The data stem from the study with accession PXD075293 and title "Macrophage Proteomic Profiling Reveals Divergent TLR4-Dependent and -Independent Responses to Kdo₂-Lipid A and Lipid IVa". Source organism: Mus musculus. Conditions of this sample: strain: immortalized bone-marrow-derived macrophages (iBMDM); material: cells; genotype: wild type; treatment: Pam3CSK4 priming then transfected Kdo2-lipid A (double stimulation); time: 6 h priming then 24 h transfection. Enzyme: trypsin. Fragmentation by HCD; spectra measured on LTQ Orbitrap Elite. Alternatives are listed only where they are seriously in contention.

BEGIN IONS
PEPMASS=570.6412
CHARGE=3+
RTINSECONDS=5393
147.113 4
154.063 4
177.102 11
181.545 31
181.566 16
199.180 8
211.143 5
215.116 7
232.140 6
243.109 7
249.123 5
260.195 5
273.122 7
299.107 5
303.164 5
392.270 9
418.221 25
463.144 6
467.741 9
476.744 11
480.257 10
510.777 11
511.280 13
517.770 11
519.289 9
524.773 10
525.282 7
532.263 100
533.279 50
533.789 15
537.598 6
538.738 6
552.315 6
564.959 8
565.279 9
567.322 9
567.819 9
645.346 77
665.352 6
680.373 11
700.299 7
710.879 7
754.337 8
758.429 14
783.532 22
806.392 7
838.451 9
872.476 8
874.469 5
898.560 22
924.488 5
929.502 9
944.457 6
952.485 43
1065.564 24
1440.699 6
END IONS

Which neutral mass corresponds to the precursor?
The expression (m/z − 1.00728) × 3 evaluates to 1708.902 Da.

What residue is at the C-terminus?
The residue is arginine (R).

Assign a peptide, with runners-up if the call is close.
STLHLQTGNLLNWGR
P(correct): 0.99

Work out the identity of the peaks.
[(532.263, "y4"), (645.346, "y5"), (952.485, "b9"), (418.221, "y3"), (1065.564, "b10"), (758.429, "y6"), (476.744, "b9++"), (680.373, "b6"), (480.257, "int(HLQT)"), (524.773, "b10-NH3++"), (467.741, "b9-H2O++"), (838.451, "b8"), (929.502, "y8"), (872.476, "y7"), (564.959, "parent-NH3+++"), (273.122, "int(TGN)"), (215.116, "y2-NH3"), (232.140, "y2"), (552.315, "b5"), (924.488, "a9")]

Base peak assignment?
m/z 532.263 is labelled y4, which refers to the last 4 residues (NWGR), charge 1+.

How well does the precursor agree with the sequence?
The expected m/z is 570.6409, making the error +0.5 ppm.

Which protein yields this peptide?
Glutamate--cysteine ligase regulatory subunit (Gclm, O09172), residues 16 to 30.